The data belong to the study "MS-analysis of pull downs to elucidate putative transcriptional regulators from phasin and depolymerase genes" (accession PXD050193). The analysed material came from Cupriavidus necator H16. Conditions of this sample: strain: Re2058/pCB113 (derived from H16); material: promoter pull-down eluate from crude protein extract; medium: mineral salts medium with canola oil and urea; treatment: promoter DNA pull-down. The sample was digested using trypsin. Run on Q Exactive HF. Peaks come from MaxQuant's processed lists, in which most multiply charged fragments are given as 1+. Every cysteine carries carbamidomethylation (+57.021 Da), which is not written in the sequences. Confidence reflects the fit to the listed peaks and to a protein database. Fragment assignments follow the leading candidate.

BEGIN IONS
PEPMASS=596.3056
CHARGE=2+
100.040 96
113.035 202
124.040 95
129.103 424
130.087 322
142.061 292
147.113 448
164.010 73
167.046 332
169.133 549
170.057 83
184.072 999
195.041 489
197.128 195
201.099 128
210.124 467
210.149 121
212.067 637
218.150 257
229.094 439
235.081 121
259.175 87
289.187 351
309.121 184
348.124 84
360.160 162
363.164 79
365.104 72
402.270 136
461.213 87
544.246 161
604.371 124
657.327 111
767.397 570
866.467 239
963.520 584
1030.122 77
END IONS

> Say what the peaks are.
129.10 -> y1-H2O, 130.09 -> y1-NH3, 147.11 -> y1, 169.13 -> int(PV-CO), 197.13 -> int(PV), 201.10 -> a2, 212.07 -> b2-NH3, 218.15 -> y2, 229.09 -> b2, 289.19 -> y3, 309.12 -> b3-NH3, 360.16 -> int(PVM[Dioxidation]), 402.27 -> y4, 604.37 -> y6, 767.40 -> y7, 866.47 -> y8, 963.52 -> y9

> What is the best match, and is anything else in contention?
NNPVM[Dioxidation]TTIAAK, probability 0.90

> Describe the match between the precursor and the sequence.
The m/z calculates to 596.3055, so the error is +0.1 ppm.

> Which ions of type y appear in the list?
y1, y2, y3, y4, y6, y7, y8 and y9.

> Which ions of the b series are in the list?
b2.

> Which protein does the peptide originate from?
C-type cytochrome (H16_A3451, Q0K652), residues 192 to 202.